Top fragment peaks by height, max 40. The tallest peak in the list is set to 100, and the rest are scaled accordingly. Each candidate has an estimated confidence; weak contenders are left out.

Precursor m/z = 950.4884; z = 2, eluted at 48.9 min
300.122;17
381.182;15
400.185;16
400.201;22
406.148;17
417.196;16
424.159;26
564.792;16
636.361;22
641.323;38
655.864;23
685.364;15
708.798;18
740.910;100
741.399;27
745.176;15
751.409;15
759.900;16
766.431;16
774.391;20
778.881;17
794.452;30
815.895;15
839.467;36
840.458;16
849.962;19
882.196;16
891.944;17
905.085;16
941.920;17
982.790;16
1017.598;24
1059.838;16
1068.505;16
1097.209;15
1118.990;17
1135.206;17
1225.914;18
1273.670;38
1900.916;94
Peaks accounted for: no ion series assigned
Ranked matches: unknown

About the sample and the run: The sample comes from Arabidopsis thaliana. The enzyme used for digestion was trypsin. Fragmentation by CID; spectra measured on timsTOF Pro.